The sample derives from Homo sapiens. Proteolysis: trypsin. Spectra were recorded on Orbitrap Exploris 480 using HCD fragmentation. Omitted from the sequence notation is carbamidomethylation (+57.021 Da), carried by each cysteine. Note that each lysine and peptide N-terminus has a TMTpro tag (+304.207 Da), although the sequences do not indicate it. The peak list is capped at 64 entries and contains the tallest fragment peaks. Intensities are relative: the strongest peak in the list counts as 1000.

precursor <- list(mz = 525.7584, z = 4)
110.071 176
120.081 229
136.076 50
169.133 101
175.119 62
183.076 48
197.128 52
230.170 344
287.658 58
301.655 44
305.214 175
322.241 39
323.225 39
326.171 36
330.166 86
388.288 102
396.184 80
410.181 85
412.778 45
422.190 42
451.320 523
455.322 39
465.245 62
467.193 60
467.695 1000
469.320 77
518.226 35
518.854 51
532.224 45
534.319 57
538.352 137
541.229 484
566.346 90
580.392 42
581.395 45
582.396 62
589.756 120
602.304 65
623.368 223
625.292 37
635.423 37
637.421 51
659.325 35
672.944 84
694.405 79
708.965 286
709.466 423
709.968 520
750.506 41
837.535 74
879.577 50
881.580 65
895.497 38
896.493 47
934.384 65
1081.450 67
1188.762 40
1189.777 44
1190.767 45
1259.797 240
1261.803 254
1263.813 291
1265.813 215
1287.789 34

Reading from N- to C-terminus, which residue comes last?
Residue: lysine (K).

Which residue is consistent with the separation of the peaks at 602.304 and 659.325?
For a gap of 57.021, the match is glycine (G), with residue mass 57.021.

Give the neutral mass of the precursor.
With 1.00728 as the proton mass, (m/z − 1.00728) × 4 = 2099.004 Da.

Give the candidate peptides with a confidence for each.
- CHGCDFPVEAGDK (almost certain, 99%)

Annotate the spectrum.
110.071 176 Imm-H
120.081 229 Imm-F
136.076 50 n/a
169.133 101 int PV-CO
175.119 62 n/a
183.076 48 n/a
197.128 52 int PV
230.170 344 n/a
287.658 58 n/a
301.655 44 b2^2
305.214 175 intact tag
322.241 39 n/a
323.225 39 n/a
326.171 36 int PVE
330.166 86 b3^2
388.288 102 n/a
396.184 80 n/a
410.181 85 b4^2
412.778 45 n/a
422.190 42 n/a
451.320 523 y1
455.322 39 n/a
465.245 62 b1
467.193 60 n/a
467.695 1000 b5^2
469.320 77 n/a
518.226 35 n/a
518.854 51 n/a
532.224 45 b6-H2O^2
534.319 57 n/a
538.352 137 n/a
541.229 484 b6^2
566.346 90 y2
580.392 42 n/a
581.395 45 n/a
582.396 62 n/a
589.756 120 b7^2
602.304 65 b2
623.368 223 y3
625.292 37 n/a
635.423 37 n/a
637.421 51 n/a
659.325 35 b3
672.944 84 n/a
694.405 79 y4
708.965 286 n/a
709.466 423 n/a
709.968 520 n/a
750.506 41 n/a
837.535 74 n/a
879.577 50 n/a
881.580 65 n/a
895.497 38 n/a
896.493 47 n/a
934.384 65 b5
1081.450 67 b6
1188.762 40 n/a
1189.777 44 n/a
1190.767 45 n/a
1259.797 240 n/a
1261.803 254 n/a
1263.813 291 n/a
1265.813 215 n/a
1287.789 34 n/a

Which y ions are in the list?
y1, y2, y3 and y4.